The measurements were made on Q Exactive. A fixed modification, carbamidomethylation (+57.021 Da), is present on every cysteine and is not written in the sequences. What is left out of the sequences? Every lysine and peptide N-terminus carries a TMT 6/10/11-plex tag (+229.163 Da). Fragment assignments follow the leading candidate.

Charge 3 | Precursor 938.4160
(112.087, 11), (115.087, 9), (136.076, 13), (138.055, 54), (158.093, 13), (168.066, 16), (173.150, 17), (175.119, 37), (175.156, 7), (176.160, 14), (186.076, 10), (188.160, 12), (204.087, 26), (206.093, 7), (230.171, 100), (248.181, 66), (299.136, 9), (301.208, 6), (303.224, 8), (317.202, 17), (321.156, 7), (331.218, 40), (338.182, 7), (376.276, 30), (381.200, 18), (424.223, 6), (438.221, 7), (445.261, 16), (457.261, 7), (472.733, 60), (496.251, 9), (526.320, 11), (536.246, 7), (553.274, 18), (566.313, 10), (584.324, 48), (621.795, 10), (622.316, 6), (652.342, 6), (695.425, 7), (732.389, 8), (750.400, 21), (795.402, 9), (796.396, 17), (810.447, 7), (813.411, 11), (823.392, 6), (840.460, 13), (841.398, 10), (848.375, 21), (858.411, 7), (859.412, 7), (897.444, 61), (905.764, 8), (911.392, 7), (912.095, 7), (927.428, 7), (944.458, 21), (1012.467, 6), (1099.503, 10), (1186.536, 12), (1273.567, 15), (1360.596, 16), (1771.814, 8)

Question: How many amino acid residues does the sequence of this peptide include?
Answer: The peptide has 24 residues.

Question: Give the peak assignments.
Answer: Imm-R-NH3 at 112.087 | Imm-Y at 136.076 | y1-NH3 at 158.093 | y1 at 175.119 | cleaved tag at 230.171 | int PSN at 299.136 | b1 at 317.202 | y2-NH3 at 321.156 | y2 at 338.182 | b4^2 at 381.200 | b5^2 at 438.221 | b2 at 445.261 | b6-H3PO4^2 at 472.733 | y4 at 496.251 | y5-NH3 at 536.246 | y5 at 553.274 | b9-H3PO4^2 at 621.795 | y6 at 652.342 | y8 at 796.396 | b5-NH3 at 858.411 | b5-NH3 13C at 859.412 | y9 at 897.444 | p-H3PO4^3 at 905.764 | b6-H3PO4 at 944.458 | y10 at 1012.467 | y11 at 1099.503 | y12 at 1186.536 | y13 at 1273.567 | y14 at 1360.596 | y18 at 1771.814

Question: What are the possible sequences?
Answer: SQCRNS[Phospho]PSNLSSSSDTGSVGGTYR (confidence 99%)